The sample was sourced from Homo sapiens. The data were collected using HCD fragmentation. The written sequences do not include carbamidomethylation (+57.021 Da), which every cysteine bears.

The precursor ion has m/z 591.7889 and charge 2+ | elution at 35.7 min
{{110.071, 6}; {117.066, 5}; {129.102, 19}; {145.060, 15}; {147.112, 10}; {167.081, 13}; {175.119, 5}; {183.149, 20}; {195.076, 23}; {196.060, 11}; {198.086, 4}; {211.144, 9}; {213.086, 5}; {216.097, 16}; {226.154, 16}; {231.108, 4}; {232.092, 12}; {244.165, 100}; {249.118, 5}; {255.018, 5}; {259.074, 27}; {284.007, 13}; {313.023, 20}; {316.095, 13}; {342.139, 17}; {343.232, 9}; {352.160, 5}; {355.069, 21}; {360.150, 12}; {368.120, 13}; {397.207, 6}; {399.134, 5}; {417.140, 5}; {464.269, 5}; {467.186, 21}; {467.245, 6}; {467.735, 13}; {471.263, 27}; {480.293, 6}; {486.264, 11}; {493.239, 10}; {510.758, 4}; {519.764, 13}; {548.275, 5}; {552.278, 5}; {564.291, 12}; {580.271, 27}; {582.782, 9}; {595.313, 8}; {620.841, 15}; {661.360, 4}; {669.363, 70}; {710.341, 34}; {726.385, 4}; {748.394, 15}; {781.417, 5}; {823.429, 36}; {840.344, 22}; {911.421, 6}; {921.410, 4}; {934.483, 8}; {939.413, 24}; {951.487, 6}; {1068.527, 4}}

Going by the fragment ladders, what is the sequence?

The precursor appears at m/z 591.7889 with charge 2+; its neutral mass is 1181.563 Da.

Beginning at water plus a proton (19.018), read the y ions from the C-terminus:
y1 147.112: +128.094 = K
y2 244.165: +97.053 = P
y3 343.232: +99.067 = V
y4 480.293: +137.061 = H
y5 595.313: +115.020 = D
y6 710.341: +115.028 = D
y7 823.429: +113.088 = L/I
y8 951.487: +128.058 = Q
Last y ion to MH+: 231.08 = possibly A + C(+57.02) (order not shown)

Beginning at a proton (1.007), read the b ions from the N-terminus:
b2 145.060: +144.053 = possibly G + S (order not shown)
b3 232.092: +87.032 = S
b4 360.150: +128.058 = Q
b? 840.344: +480.194 = a gap of unknown composition
b? 939.413: +99.069 = V
Final b -> MH+ less water: 225.15 = possibly K + P (order not shown)

The steps fix [gap 144.053]SQLDDHVPK, where a mass stands for residues that they leave open. Any L could be I.

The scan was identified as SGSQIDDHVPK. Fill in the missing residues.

SG weighs 144.053, for the gap of 144.053.
Calculated mass 1181.568 Da; observed 1181.563 Da.

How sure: 99%
Peak annotations: 110.071 (imm H) | 117.066 (a(2)) | 129.102 (y(1)-H2O) | 145.060 (b(2)) | 147.112 (y(1)) | 198.086 (SQ-H2O internal) | 216.097 (SQ internal) | 226.154 (y(2)-H2O) | 232.092 (b(3)) | 244.165 (y(2)) | 342.139 (b(4)-H2O) | 343.232 (y(3)) | 352.160 (DHV internal) | 360.150 (b(4)) | 368.120 (DDH internal) | 467.186 (DDHV internal) | 467.245 (y(8)-H2O 2+) | 467.735 (y(8)-NH3 2+) | 480.293 (y(4)) | 510.758 (y(9)-H2O 2+) | 519.764 (y(9) 2+) | 548.275 (y(10) 2+) | 582.782 (precursor-H2O 2+) | 595.313 (y(5)) | 710.341 (y(6)) | 823.429 (y(7)) | 840.344 (b(8)) | 911.421 (a(9)) | 921.410 (b(9)-H2O) | 939.413 (b(9)) | 951.487 (y(8))